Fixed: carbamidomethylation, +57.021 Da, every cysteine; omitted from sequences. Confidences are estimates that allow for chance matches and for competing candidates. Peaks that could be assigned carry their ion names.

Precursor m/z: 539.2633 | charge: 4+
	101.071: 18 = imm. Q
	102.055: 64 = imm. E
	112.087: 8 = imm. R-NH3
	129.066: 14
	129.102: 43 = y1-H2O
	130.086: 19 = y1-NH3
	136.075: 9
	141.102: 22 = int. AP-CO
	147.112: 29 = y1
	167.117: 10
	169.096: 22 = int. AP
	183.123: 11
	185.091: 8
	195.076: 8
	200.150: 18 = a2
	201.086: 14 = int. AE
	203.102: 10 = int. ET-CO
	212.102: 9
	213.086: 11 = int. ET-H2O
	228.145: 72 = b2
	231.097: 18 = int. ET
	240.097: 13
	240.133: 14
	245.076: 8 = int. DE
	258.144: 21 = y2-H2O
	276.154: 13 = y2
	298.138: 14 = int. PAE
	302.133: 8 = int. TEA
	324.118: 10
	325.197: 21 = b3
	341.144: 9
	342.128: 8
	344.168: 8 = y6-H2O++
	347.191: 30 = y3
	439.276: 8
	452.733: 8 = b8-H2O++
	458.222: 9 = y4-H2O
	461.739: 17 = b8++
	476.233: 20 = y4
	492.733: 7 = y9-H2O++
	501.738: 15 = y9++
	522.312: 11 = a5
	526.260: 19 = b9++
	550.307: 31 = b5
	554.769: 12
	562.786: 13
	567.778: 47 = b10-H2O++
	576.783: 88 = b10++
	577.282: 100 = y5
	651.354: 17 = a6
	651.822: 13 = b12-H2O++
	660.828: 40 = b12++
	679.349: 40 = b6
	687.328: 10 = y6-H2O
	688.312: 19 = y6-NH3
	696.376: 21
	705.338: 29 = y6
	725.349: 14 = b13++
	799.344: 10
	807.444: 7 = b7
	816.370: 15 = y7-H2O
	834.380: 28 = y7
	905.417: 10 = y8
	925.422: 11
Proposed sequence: RAPPQEKDETPAEQTEAEK (prob. 99%)
Mods: none
Precursor error: +0.2 ppm
Explained intensity: 85%
Cleavages seen: 16 of 18
Neutral mass: 2153.024 Da

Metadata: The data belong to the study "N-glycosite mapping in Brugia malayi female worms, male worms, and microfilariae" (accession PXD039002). The sample was prepared from Brugia malayi. Experimental condition: material: whole worms; time: adult male; treatment: PNGase F deglycosylation in 18O water; extract: total tryptic peptides (no enrichment). Protease for the digest: trypsin. Mass spectrometer: Q Exactive.